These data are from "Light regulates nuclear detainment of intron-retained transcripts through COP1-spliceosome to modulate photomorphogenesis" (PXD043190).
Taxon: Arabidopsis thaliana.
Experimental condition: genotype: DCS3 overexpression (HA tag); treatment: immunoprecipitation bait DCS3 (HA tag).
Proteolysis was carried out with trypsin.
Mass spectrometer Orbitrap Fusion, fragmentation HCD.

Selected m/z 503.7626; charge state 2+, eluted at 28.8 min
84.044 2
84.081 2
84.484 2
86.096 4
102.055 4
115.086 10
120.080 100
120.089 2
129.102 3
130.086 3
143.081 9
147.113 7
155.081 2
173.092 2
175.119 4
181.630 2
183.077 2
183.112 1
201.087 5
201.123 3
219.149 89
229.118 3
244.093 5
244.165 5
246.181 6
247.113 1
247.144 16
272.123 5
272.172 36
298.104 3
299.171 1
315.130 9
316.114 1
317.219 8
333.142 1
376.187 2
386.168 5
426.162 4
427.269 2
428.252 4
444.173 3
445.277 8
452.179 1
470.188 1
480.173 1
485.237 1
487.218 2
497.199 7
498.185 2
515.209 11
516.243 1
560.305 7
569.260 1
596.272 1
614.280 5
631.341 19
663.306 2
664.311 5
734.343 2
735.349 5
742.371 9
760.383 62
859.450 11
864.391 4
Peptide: FVEADQAVK, probability 0.99
Mods: none; Chemical formula: C45H71N11O15; Theoretical neutral mass: 1005.5131 Da; Precursor error: -2.4 ppm; Backbone bonds with an ion: 8 of 8; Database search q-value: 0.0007; Measured neutral mass: 1005.511 Da
Peak annotations: 147.113: y1, 246.181: y2, 317.219: y3, 445.277: y4, 560.305: y5, 631.341: y6, 760.383: y7, 859.450: y8, 247.144: b2, 376.187: b3, 129.102: y1-H2O, 130.086: y1-NH3, 427.269: y4-H2O, 428.252: y4-NH3, 742.371: y7-H2O, 219.149: a2, 173.092: int EA-CO, 183.077: int EA-H2O, 201.087: int EA, 201.123: int VE-CO, 229.118: int VE, 244.093: int DQ, 298.104: int EAD-H2O, 299.171: int QAV, 315.130: int ADQ, 316.114: int EAD, 386.168: int ADQA, 444.173: int EADQ, 84.044: imm. E-H2O, 84.081: imm. K-NH3, 102.055: imm. E, 120.080: imm. F